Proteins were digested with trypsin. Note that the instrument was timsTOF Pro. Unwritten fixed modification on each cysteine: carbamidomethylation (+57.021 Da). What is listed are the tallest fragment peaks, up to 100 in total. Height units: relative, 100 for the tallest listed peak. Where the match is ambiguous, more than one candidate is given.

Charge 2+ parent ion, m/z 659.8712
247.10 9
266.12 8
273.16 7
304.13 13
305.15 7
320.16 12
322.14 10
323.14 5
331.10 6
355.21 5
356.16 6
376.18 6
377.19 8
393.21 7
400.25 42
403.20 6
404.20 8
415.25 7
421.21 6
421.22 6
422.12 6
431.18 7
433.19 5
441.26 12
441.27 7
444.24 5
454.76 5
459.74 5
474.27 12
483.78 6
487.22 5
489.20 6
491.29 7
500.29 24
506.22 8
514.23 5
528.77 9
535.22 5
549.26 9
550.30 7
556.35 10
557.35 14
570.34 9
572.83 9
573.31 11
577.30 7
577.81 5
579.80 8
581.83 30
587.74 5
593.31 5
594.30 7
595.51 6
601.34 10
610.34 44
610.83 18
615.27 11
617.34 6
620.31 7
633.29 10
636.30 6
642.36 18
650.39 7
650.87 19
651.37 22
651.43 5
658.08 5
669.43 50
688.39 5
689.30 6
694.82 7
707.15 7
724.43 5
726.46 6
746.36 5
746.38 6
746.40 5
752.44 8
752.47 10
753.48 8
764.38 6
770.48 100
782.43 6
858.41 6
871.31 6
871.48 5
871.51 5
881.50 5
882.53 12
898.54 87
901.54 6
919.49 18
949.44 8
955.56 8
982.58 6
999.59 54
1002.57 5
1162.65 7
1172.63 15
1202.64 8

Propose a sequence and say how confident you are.
VGYTQTLRPGVK
Estimated probability: 99%
Other possibilities: -

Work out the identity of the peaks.
y4 400.25
y5 556.35
y6 669.43
y7 770.48
y8 898.54
y9 999.59
y9^2 500.29
y10 1162.65
y10^2 581.83
y11^2 610.34
b3 320.16
b4 421.21
b5 549.26
b8 919.49
b11 1172.63
y7-18 752.47
y8-17 881.50
y8-17^2 441.26
y9-18^2 491.29
y10-18^2 572.83
y10-17^2 573.31
y11-17 1202.64
y11-18^2 601.34
b4-18 403.20
b7-17 746.38
b10-17^2 528.77
b11-18^2 577.81
a4 393.21
precursor-18^2 650.87
precursor-17^2 651.37
int TQTL 444.24